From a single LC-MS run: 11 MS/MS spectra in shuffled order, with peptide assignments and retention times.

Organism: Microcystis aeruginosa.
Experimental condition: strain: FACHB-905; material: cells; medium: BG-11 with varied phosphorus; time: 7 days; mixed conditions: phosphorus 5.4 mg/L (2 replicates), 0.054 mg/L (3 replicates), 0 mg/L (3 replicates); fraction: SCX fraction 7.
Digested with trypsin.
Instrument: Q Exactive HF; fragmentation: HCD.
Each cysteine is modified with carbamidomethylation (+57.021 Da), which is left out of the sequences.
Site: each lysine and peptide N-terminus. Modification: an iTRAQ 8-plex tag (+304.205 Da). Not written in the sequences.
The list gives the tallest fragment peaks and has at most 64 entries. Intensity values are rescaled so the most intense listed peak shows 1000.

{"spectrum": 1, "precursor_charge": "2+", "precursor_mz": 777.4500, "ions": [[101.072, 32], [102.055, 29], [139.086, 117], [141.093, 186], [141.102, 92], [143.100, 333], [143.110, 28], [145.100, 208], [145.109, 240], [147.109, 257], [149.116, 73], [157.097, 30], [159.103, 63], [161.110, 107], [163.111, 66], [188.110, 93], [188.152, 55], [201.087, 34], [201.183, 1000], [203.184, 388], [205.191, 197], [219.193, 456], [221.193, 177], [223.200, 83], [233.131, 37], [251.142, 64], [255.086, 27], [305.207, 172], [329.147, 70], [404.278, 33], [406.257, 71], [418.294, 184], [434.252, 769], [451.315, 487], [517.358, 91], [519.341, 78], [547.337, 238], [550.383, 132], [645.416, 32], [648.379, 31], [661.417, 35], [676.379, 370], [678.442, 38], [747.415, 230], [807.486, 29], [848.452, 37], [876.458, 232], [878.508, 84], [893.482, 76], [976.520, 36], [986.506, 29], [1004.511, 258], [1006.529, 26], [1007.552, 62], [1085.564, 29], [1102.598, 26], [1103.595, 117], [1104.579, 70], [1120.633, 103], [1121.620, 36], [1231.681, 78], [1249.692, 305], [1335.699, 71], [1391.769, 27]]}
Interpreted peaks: {"y1": 451.32, "y2": 550.38, "y3": 678.44, "y4": 807.49, "y5": 878.51, "y6": 1007.55, "y7": 1120.63, "b1": 434.25, "b2": 547.34, "b3": 676.38, "b4": 747.42, "b5": 876.46, "b6": 1004.51, "b7": 1103.60, "y3-NH3": 661.42, "b6-H2O": 986.51, "b7-H2O": 1085.56, "a1": 406.26, "a2": 519.34, "a3": 648.38, "a6": 976.52, "immonium Q": 101.07, "immonium E": 102.06}
Candidates:
  ELEAEQVK - 99%
RT (min): 20.3

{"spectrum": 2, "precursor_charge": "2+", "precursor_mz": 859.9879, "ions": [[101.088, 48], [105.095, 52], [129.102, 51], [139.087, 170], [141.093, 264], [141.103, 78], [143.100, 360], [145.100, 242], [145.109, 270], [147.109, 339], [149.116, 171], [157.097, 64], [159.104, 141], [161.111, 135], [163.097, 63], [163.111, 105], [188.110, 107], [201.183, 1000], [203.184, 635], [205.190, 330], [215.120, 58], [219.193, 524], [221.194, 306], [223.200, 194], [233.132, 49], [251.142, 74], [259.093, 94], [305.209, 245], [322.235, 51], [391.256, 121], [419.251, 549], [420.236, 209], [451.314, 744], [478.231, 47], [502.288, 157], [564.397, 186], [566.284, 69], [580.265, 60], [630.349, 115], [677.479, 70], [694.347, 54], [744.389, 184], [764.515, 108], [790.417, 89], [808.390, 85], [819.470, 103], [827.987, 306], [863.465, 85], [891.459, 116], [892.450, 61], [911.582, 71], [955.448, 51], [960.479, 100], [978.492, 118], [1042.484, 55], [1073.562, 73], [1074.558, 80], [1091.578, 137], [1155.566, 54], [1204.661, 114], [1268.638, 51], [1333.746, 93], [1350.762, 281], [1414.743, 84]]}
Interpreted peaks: {"y1": 451.31, "y2": 564.40, "y3": 677.48, "y4": 764.52, "y5": 911.58, "b1": 419.25, "b2": 566.28, "b3": 694.35, "b4": 808.39, "b5": 955.45, "b6": 1042.48, "b7": 1155.57, "b8": 1268.64, "b2-CH4SO": 502.29, "b3-CH4SO": 630.35, "b4-CH4SO": 744.39, "b5-CH4SO": 891.46, "b6-CH4SO": 978.49, "a1": 391.26, "p-CH4SO++": 827.99, "intact tag": 305.21}
Candidates:
  NM[Oxidation]QNFSLLK - 99%
RT (min): 25.9

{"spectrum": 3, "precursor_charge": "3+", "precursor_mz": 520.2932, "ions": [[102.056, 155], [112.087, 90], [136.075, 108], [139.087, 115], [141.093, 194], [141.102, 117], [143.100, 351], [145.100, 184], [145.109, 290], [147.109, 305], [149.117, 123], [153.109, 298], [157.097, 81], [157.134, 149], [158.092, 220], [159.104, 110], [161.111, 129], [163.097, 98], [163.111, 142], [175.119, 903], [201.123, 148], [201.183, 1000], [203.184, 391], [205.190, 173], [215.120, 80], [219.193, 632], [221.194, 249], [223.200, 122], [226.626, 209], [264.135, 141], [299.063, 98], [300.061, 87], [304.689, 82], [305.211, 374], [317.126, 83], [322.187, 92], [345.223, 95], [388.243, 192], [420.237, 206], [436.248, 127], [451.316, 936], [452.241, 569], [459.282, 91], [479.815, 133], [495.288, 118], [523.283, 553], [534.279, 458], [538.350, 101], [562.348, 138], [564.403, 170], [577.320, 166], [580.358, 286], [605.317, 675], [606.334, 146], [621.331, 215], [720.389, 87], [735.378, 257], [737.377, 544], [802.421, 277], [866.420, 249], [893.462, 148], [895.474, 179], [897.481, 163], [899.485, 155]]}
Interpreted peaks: {"y1": 451.32, "y2": 580.36, "b2": 523.28, "b5": 866.42, "y2-H2O": 562.35, "b2-CH4SO": 459.28, "b5-CH4SO": 802.42, "a2": 495.29, "immonium E": 102.06, "intact tag": 305.21}
Candidates:
  M[Oxidation]AIDDLEK - 90%
RT (min): 22.6

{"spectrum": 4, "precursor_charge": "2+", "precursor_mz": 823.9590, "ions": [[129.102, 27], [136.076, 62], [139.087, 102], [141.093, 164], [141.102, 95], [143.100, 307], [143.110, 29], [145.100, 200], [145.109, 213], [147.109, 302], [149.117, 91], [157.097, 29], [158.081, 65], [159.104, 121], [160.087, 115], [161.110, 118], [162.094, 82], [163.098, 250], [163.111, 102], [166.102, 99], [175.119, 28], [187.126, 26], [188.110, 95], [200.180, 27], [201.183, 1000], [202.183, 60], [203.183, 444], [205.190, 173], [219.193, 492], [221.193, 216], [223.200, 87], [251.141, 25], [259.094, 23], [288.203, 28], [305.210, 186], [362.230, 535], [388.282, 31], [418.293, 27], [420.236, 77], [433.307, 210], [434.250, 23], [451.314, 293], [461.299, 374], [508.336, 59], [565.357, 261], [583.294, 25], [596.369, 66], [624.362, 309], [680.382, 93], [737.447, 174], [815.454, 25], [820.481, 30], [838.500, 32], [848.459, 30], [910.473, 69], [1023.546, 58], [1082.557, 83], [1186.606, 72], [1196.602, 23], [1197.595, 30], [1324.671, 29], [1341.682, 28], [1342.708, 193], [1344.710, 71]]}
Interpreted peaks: {"y1": 451.31, "y2": 508.34, "y3": 565.36, "y4": 680.38, "y6": 910.47, "y7": 1023.55, "y8": 1186.61, "b1": 362.23, "b2": 461.30, "b3": 624.36, "b4": 737.45, "b5": 838.50, "b7": 1082.56, "b9": 1196.60, "b5-H2O": 820.48, "a2": 433.31, "a3": 596.37, "p-NH3++": 815.45, "immonium Y": 136.08, "intact tag": 305.21, "b9 iso1": 1197.60}
Candidates:
  GVYLTEDGGK - 99%
RT (min): 21.7

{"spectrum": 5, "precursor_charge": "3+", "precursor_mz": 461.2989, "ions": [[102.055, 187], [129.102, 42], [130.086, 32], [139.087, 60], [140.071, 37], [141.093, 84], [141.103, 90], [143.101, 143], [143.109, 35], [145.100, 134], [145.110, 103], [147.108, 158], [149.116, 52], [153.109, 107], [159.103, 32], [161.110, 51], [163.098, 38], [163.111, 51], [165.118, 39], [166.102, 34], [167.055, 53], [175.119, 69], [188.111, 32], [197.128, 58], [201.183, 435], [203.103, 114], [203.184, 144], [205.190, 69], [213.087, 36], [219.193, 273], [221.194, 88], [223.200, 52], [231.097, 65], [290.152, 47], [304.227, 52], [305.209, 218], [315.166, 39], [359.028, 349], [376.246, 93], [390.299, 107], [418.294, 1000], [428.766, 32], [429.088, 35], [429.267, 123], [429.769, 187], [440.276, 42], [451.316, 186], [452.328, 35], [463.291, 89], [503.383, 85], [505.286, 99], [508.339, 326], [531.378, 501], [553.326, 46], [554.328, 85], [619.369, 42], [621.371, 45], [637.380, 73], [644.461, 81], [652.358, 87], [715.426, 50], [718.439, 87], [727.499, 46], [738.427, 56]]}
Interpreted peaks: {"y1": 451.32, "y2": 508.34, "y3": 637.38, "y4": 738.43, "b1": 418.29, "b2": 531.38, "b3": 644.46, "y3-H2O": 619.37, "b4-H2O": 727.50, "a1": 390.30, "a2": 503.38, "immonium E": 102.06, "intact tag": 305.21}
Candidates:
  ILLTEGK - 99%
RT (min): 26.9

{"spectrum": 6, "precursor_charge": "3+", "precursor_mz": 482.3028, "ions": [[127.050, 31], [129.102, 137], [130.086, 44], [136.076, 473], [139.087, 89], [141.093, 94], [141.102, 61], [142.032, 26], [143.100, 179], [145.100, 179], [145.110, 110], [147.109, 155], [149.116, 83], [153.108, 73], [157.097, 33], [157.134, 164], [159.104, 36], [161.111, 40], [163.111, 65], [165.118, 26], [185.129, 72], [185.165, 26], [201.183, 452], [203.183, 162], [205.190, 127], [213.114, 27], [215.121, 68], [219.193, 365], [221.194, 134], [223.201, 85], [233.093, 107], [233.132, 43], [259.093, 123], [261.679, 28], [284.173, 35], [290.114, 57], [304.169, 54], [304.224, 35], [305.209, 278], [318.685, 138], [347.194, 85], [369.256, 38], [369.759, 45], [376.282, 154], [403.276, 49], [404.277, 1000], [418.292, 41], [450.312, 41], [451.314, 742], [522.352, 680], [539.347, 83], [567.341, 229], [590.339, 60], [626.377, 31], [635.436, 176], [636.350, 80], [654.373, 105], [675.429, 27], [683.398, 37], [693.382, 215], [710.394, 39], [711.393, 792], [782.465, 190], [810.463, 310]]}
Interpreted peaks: {"y1": 451.31, "y2": 522.35, "y2++": 261.68, "y3": 635.44, "b1": 404.28, "b2": 567.34, "b3": 654.37, "b4": 711.39, "b5": 810.46, "b4-H2O": 693.38, "a1": 376.28, "a2": 539.35, "a3": 626.38, "a4": 683.40, "a5": 782.47, "int(GV-CO)": 129.10, "int(GV)": 157.10, "int(LA-CO)": 157.13, "int(LA)": 185.13, "immonium Y": 136.08, "intact tag": 305.21}
Candidates:
  VYSGVLAK - 99%
RT (min): 25.1

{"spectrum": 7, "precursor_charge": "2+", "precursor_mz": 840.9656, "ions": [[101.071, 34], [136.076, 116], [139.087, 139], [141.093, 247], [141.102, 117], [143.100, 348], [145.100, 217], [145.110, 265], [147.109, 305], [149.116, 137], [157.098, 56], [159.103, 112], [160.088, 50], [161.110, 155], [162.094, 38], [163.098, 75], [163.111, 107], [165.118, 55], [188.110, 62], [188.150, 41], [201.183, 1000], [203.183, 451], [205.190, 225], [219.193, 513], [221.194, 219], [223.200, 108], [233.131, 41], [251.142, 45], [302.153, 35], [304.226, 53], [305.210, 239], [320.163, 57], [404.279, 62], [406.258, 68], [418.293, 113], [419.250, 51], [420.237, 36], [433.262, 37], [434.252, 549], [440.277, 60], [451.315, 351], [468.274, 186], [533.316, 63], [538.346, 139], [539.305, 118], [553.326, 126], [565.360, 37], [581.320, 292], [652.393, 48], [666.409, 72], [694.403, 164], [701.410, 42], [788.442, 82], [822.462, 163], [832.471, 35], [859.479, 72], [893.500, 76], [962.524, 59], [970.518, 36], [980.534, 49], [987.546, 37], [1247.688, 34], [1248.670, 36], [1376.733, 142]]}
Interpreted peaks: {"y1": 451.32, "y2": 538.35, "y3": 701.41, "y4": 788.44, "y5": 859.48, "y6": 987.55, "y8": 1247.69, "b1": 434.25, "b2": 581.32, "b3": 694.40, "b4": 822.46, "b5": 893.50, "b6": 980.53, "y6-NH3": 970.52, "b6-H2O": 962.52, "a1": 406.26, "a2": 553.33, "a3": 666.41, "immonium Q": 101.07, "immonium Y": 136.08, "intact tag": 305.21}
Candidates:
  EFLQASYSK - 90%
RT (min): 25.6

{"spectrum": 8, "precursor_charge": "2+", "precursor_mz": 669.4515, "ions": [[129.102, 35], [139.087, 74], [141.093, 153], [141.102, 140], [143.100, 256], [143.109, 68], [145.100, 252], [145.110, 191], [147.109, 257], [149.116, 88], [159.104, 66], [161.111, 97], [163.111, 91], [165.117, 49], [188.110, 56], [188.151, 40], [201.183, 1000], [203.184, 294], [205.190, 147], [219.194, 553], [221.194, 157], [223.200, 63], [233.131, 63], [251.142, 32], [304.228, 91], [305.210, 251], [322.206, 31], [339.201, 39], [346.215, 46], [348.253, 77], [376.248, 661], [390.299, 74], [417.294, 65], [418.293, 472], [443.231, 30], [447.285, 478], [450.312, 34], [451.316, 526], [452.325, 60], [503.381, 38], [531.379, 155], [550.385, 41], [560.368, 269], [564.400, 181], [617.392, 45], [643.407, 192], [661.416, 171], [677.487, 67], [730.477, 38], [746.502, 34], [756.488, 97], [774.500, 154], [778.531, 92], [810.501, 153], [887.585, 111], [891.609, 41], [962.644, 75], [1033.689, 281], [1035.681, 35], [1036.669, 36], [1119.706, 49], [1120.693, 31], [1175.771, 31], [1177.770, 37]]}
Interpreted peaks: {"y1": 451.32, "y2": 564.40, "y3": 677.49, "y4": 778.53, "y5": 891.61, "y6": 962.64, "b1": 376.25, "b2": 447.29, "b3": 560.37, "b4": 661.42, "b5": 774.50, "b6": 887.59, "b4-H2O": 643.41, "b5-H2O": 756.49, "a1": 348.25, "a5": 746.50, "intact tag": 305.21}
Candidates:
  AALTLLK - 99%
RT (min): 30.5

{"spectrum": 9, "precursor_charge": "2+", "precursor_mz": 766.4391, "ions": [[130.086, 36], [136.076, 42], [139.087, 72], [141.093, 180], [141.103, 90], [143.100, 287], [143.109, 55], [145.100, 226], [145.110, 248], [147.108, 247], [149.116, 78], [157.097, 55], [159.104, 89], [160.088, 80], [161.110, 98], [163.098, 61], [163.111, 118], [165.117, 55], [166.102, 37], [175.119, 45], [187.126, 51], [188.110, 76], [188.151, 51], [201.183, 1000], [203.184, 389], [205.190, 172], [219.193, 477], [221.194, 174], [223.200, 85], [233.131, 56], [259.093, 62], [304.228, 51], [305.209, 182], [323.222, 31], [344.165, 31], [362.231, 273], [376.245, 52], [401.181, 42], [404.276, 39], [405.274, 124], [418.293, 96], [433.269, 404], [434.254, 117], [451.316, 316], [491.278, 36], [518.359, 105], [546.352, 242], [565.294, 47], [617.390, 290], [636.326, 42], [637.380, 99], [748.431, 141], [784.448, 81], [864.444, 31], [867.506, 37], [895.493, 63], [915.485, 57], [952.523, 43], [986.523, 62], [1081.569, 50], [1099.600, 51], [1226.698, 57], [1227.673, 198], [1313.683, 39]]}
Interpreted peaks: {"y1": 451.32, "y3": 637.38, "y4": 784.45, "y5": 915.49, "y6": 986.52, "y7": 1099.60, "b1": 362.23, "b2": 433.27, "b3": 546.35, "b4": 617.39, "b5": 748.43, "b6": 895.49, "b7": 952.52, "b8": 1081.57, "a2": 405.27, "a3": 518.36, "a6": 867.51, "intact tag": 305.21}
Candidates:
  GAIAMFGEK - 99%
RT (min): 29.5

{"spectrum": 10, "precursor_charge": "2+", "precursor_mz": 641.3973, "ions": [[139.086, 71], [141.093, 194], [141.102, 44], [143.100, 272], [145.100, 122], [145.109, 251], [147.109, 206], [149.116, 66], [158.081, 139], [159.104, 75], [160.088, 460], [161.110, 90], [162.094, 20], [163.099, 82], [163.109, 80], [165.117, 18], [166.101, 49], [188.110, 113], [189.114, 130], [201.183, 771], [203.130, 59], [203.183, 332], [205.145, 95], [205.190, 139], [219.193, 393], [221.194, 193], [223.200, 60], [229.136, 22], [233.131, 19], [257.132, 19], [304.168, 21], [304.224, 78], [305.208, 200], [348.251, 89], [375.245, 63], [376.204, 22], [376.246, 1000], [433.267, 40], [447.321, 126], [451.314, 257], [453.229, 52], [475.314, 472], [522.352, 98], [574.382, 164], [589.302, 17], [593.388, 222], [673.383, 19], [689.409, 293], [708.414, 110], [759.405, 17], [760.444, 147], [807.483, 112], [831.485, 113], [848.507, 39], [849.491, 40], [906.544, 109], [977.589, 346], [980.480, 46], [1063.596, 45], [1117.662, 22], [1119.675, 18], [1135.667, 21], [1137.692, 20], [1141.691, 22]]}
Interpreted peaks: {"y1": 451.31, "y2": 522.35, "y3": 593.39, "y4": 708.41, "y5": 807.48, "y6": 906.54, "b1": 376.25, "b2": 475.31, "b3": 574.38, "b4": 689.41, "b5": 760.44, "b6": 831.49, "a1": 348.25, "a2": 447.32, "intact tag": 305.21}
Candidates:
  AVVDAAK - 99%
RT (min): 16.4

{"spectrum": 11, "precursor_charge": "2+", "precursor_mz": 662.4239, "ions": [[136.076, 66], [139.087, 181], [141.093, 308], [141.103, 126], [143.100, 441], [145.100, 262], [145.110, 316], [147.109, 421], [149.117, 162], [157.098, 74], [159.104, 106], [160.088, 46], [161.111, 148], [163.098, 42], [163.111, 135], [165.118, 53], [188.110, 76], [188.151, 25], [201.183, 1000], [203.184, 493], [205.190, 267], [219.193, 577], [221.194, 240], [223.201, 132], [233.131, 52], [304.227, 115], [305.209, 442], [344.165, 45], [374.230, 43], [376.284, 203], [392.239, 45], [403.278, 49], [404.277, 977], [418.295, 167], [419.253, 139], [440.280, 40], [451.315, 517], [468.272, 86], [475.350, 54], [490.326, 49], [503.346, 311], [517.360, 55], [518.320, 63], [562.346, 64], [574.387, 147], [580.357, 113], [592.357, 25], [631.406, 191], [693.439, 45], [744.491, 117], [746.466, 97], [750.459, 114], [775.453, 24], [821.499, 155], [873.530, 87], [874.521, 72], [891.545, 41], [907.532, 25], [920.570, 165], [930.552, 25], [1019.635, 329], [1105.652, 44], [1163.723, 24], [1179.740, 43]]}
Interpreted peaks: {"y1": 451.32, "y2": 580.36, "y3": 693.44, "y4": 750.46, "y5": 821.50, "y6": 920.57, "b1": 404.28, "b2": 503.35, "b3": 574.39, "b4": 631.41, "b5": 744.49, "b6": 873.53, "y2-H2O": 562.35, "a1": 376.28, "a2": 475.35, "intact tag": 305.21}
Candidates:
  VVAGLEK - 98%
RT (min): 23.6